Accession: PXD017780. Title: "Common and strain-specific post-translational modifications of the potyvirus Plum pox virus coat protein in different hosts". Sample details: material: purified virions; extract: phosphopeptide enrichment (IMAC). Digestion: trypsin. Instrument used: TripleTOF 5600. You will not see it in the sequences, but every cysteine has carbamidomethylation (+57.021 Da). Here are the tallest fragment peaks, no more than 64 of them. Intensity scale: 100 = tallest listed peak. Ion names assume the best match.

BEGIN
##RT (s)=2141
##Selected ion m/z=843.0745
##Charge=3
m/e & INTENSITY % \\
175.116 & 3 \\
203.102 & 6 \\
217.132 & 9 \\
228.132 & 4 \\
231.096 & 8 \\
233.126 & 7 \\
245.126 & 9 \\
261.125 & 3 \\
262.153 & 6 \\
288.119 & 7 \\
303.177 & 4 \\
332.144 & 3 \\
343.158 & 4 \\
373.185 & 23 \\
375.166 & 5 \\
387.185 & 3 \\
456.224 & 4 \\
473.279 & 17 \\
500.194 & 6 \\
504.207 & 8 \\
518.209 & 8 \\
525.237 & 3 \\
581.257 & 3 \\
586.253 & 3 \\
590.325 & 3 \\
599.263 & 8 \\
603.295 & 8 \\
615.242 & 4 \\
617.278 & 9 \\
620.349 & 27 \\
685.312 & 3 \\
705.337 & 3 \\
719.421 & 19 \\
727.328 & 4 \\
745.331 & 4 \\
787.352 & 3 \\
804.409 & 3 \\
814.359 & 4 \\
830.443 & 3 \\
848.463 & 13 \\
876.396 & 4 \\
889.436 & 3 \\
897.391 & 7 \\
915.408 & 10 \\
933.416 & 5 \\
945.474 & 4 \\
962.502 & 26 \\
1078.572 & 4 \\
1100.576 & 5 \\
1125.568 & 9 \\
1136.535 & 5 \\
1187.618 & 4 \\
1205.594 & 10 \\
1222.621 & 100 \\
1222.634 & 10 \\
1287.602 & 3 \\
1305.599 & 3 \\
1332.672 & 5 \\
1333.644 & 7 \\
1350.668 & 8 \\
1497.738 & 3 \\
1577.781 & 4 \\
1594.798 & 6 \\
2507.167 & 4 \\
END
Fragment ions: y1+ 175.116 | y2+ 303.177 | y4+ 473.279 | y5+ 620.349 | y6+ 719.421 | y7+ 848.463 | y8+ 962.502 | y9+ 1125.568 | y10+ 1222.621 | y11+ 1350.668 | y12+ 1497.738 | y13+ 1594.798 | b2+ 231.096 | b3+ 332.144 | b5+ 518.209 | b6+ 617.278 | b7+ 745.331 | b9+ 933.416 | b12+ 1305.599 | y7-H2O+ 830.443 | y8-NH3+ 945.474 | y10-NH3+ 1205.594 | y10-NH3++ 603.295 | y11-H2O+ 1332.672 | y11-NH3+ 1333.644 | y13-NH3+ 1577.781 | b5-H2O+ 500.194 | b6-H2O+ 599.263 | b7-H2O+ 727.328 | b8-H2O+ 814.359 | b9-H2O+ 915.408 | b12-H2O+ 1287.602 | a2+ 203.102 | internal PF-CO 217.132 | internal VQ 228.132 | internal PY-CO 233.126 | internal PF 245.126 | internal PY 261.125 | internal TAD 288.119 | internal DVQ 343.158 | internal PFQ 373.185 | internal PYN 375.166 | internal TADV 387.185 | internal PYNE 504.207
Shortlist:
1. TETADVQSTPFQPYNEVFGLQR	firm
Mods: none | Molecular formula: C112H167N29O38 | Explained intensity: 84% | Bonds covered: 17 of 21 | Measured neutral mass: 2526.202 Da | Residues the ladder does not order: T1-E2, A4-D5, S8-T9, G19-L20